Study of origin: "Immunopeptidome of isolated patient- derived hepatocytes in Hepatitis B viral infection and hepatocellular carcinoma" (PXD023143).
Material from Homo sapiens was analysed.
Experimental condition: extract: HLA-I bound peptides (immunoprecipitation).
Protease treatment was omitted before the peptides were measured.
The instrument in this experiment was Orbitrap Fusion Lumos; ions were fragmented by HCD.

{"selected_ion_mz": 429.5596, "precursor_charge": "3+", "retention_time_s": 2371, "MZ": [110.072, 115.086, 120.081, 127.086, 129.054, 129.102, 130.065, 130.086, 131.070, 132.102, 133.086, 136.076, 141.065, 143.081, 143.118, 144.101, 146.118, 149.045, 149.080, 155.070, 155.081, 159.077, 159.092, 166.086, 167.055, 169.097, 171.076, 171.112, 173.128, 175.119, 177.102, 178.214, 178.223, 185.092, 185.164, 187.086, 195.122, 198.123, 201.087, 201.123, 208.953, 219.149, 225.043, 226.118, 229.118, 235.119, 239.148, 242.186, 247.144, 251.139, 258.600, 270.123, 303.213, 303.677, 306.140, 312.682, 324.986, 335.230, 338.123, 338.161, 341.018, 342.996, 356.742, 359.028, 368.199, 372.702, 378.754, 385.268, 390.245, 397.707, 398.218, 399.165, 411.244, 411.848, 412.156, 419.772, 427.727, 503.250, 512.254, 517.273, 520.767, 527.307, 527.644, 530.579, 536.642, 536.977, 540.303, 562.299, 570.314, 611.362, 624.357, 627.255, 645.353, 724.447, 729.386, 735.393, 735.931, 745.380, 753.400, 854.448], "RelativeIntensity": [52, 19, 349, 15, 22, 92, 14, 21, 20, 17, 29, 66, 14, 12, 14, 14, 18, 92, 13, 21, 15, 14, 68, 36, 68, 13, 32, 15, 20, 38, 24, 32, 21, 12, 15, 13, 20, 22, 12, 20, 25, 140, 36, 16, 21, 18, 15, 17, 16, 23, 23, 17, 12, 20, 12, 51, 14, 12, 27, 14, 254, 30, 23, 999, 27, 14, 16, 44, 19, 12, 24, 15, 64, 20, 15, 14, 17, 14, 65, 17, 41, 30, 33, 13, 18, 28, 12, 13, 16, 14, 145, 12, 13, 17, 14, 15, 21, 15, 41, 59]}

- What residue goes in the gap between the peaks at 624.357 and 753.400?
  The observed gap, 129.043, agrees with the residue mass of glutamate (E), 129.043.

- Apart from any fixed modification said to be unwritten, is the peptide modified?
  Nope.

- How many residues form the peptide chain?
  10 residues long.

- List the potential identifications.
  FVWTEPHSKR (confident)

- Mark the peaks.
  imm. H 110.072 | imm. F 120.081 | imm. W 159.092 | y1 175.119 | a2 219.149 | b2 247.144 | y2 303.213 | y5-H2O++ 303.677 | y5++ 312.682 | y6-H2O++ 368.199 | y3 390.245 | y7++ 427.727 | y8-NH3++ 512.254 | y8++ 520.767 | y4 527.307 | y5 624.357 | y6-H2O 735.393 | y6 753.400 | y7 854.448

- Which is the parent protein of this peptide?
  60S ribosomal export protein NMD3 (NMD3, Q96D46), residues 100 to 109.

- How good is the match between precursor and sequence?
  m/z (calc) = 429.5595; error = +0.2 ppm.

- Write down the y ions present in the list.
  y1, y2, y3, y4, y5, y6, y7 and y8.

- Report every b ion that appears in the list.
  b2.